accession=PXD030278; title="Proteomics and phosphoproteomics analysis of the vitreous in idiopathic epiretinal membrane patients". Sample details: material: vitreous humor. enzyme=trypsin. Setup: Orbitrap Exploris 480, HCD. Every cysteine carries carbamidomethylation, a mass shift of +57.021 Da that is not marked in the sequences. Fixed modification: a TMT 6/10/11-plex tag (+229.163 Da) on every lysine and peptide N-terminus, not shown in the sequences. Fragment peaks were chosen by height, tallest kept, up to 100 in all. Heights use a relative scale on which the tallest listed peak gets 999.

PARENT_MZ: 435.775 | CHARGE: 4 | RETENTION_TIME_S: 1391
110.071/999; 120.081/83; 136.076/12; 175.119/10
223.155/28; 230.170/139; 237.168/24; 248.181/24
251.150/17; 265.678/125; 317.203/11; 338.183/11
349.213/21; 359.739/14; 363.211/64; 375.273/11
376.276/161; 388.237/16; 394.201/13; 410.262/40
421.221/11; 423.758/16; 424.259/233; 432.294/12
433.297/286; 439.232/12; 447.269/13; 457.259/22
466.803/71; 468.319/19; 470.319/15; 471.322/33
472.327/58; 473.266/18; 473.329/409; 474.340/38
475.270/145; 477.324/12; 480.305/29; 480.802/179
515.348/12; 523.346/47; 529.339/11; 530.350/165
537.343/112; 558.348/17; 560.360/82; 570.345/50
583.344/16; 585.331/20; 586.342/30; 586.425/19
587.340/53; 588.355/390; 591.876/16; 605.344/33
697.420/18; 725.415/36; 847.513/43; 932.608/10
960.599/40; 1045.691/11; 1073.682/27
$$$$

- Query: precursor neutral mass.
  Multiplying (m/z − 1.00728) by 4 gives a neutral mass of 1739.071 Da.

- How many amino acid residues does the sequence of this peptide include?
  It contains 9 residues.

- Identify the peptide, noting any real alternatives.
  KMEILHPGK - near certain

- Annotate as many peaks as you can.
  imm(H) 110.07, internal LH-CO 223.16, whole tag 230.17, internal LH 251.15, y3(2+) 265.68, b2(2+) 359.74, y1 376.28, b3(2+) 424.26, y2 433.30, b4(2+) 480.80, y3 530.35, b5(2+) 537.34, b3 847.51, b4 960.60, a5 1045.69, b5 1073.68

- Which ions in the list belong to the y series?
  y1, y2 and y3.